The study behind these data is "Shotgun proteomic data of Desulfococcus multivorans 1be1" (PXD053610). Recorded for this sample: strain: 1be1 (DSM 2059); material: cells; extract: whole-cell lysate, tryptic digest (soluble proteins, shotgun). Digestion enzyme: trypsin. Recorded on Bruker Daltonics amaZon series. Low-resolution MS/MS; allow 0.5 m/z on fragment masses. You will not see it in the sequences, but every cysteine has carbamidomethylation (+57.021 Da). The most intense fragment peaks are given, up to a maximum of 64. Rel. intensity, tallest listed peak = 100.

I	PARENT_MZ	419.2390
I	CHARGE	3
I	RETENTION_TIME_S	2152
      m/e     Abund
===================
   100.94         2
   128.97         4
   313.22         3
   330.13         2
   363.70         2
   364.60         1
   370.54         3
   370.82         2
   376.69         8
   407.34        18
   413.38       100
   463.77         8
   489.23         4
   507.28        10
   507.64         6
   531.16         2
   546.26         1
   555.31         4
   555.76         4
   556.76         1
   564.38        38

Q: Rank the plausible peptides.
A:
#1 GANSTVTIVHTR | 0.99

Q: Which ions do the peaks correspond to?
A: 128.97: b2; 376.69: y10(3+); 463.77: y8(2+); 507.28: y9(2+); 555.31: y10-H2O(2+); 564.38: y10(2+)

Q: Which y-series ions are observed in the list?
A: y8, y9 and y10.